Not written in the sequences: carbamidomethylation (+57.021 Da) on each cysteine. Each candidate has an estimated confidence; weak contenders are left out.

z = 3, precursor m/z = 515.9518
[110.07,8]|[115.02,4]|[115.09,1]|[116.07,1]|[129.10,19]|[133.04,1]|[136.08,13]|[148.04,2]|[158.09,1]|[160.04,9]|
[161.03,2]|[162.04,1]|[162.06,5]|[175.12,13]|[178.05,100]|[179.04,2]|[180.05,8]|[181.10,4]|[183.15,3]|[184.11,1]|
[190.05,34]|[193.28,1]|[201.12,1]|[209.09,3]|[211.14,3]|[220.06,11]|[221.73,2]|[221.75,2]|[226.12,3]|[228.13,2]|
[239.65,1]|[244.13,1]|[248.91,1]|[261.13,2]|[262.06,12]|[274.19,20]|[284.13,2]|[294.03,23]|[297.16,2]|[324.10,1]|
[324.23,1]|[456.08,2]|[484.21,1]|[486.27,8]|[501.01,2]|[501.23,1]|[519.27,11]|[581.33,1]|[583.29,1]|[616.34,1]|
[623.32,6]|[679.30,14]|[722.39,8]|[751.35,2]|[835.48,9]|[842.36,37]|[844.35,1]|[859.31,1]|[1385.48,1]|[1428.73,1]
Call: DKAADPIIVHPDVR, probability 99%
Formula: C68H112N20O21
Calculated mass: 1544.8311 Da
Precursor mass error: +1.6 ppm
Measured neutral mass: 1544.834 Da
Assigned peaks: 110.07 [imm. H], 158.09 [y1-17], 175.12 [y1], 226.12 [b2-18], 244.13 [b2], 274.19 [y2], 297.16 [b3-18], 486.27 [y4], 501.23 [b5], 616.34 [y11^2], 623.32 [y5], 722.39 [y6], 835.48 [y7]

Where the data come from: Protease for the digest: trypsin. Measured on Orbitrap Fusion. Multiply charged fragments may be listed at their singly charged m/z, since the data were charge-deconvoluted.